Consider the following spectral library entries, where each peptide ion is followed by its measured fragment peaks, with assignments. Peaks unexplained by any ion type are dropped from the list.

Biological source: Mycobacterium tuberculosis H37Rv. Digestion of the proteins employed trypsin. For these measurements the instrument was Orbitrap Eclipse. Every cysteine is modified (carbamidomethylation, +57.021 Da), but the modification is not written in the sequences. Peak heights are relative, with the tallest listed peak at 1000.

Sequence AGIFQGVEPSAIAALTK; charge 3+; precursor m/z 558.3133
mass = 120.081 | intensity = 461 | assignment = Imm-F; mass = 129.102 | intensity = 253 | assignment = y1-H2O
mass = 147.113 | intensity = 212 | assignment = y1; mass = 242.152 | intensity = 209 | assignment = b3
mass = 248.162 | intensity = 246 | assignment = y2; mass = 361.245 | intensity = 155 | assignment = y3
mass = 432.280 | intensity = 280 | assignment = y4; mass = 436.266 | intensity = 684 | assignment = y9(2+)
mass = 503.319 | intensity = 679 | assignment = y5; mass = 574.304 | intensity = 140 | assignment = b6
mass = 616.406 | intensity = 425 | assignment = y6; mass = 645.374 | intensity = 142 | assignment = a7
mass = 673.366 | intensity = 133 | assignment = b7; mass = 687.440 | intensity = 362 | assignment = y7
mass = 756.461 | intensity = 154 | assignment = y8-H2O; mass = 774.473 | intensity = 629 | assignment = y8
mass = 802.410 | intensity = 240 | assignment = b8; mass = 853.518 | intensity = 189 | assignment = y9-H2O
mass = 871.527 | intensity = 1000 | assignment = y9
Assignment confidence: firm

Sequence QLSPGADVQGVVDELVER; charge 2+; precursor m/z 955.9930
mass = 155.081 | intensity = 69 | assignment = internal-PG; mass = 175.119 | intensity = 154 | assignment = y1
mass = 214.155 | intensity = 288 | assignment = a2; mass = 224.139 | intensity = 126 | assignment = b2-H2O
mass = 225.123 | intensity = 180 | assignment = b2-NH3; mass = 226.119 | intensity = 104 | assignment = internal-PGA
mass = 242.114 | intensity = 55 | assignment = internal-SPG; mass = 242.150 | intensity = 340 | assignment = b2
mass = 304.162 | intensity = 131 | assignment = y2; mass = 311.172 | intensity = 213 | assignment = b3-H2O
mass = 312.157 | intensity = 145 | assignment = b3-NH3; mass = 313.152 | intensity = 88 | assignment = internal-SPGA
mass = 329.182 | intensity = 298 | assignment = b3; mass = 341.146 | intensity = 708 | assignment = internal-PGAD
mass = 403.231 | intensity = 99 | assignment = y3; mass = 440.215 | intensity = 211 | assignment = internal-PGADV
mass = 466.232 | intensity = 112 | assignment = b5-NH3; mass = 516.315 | intensity = 125 | assignment = y4
mass = 568.275 | intensity = 167 | assignment = internal-PGADVQ; mass = 645.358 | intensity = 426 | assignment = y5
mass = 651.312 | intensity = 60 | assignment = b7-H2O; mass = 760.385 | intensity = 282 | assignment = y6
mass = 791.911 | intensity = 926 | assignment = y15(2+); mass = 792.412 | intensity = 1000 | assignment = y15(2+) 13C
mass = 835.426 | intensity = 219 | assignment = y16(2+); mass = 835.927 | intensity = 303 | assignment = y16(2+) 13C
mass = 859.455 | intensity = 481 | assignment = y7; mass = 946.992 | intensity = 414 | assignment = prec-H2O(2+)
mass = 947.493 | intensity = 525 | assignment = prec-NH3(2+); mass = 958.521 | intensity = 146 | assignment = y8
mass = 1015.544 | intensity = 950 | assignment = y9; mass = 1125.596 | intensity = 107 | assignment = y10-H2O
mass = 1126.583 | intensity = 315 | assignment = y10-NH3; mass = 1143.603 | intensity = 677 | assignment = y10
mass = 1242.673 | intensity = 418 | assignment = y11; mass = 1357.700 | intensity = 317 | assignment = y12
mass = 1358.703 | intensity = 322 | assignment = y12 13C; mass = 1428.745 | intensity = 66 | assignment = y13
mass = 1485.761 | intensity = 91 | assignment = y14; mass = 1582.810 | intensity = 233 | assignment = y15
mass = 1583.814 | intensity = 257 | assignment = y15 13C; mass = 1669.853 | intensity = 60 | assignment = y16
Assignment confidence: firm

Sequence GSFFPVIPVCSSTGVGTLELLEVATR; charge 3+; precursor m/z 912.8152
mass = 120.081 | intensity = 534 | assignment = Imm-F; mass = 169.134 | intensity = 192 | assignment = internal-PV-CO
mass = 175.118 | intensity = 150 | assignment = y1; mass = 197.129 | intensity = 381 | assignment = internal-PV
mass = 274.119 | intensity = 590 | assignment = b3-H2O; mass = 276.167 | intensity = 210 | assignment = y2
mass = 310.213 | intensity = 322 | assignment = internal-PVI; mass = 347.206 | intensity = 346 | assignment = y3
mass = 357.160 | intensity = 242 | assignment = internal-PVC; mass = 444.190 | intensity = 203 | assignment = internal-PVCS
mass = 446.275 | intensity = 301 | assignment = y4; mass = 575.318 | intensity = 602 | assignment = y5
mass = 635.321 | intensity = 352 | assignment = b6; mass = 688.399 | intensity = 542 | assignment = y6
mass = 720.412 | intensity = 214 | assignment = a7; mass = 748.401 | intensity = 569 | assignment = b7
mass = 801.485 | intensity = 540 | assignment = y7; mass = 930.529 | intensity = 741 | assignment = y8
mass = 986.520 | intensity = 233 | assignment = y19-NH3(2+); mass = 995.022 | intensity = 212 | assignment = y19(2+)
mass = 1043.606 | intensity = 336 | assignment = y9; mass = 1144.662 | intensity = 265 | assignment = y10
mass = 1201.682 | intensity = 1000 | assignment = y11
Assignment confidence: firm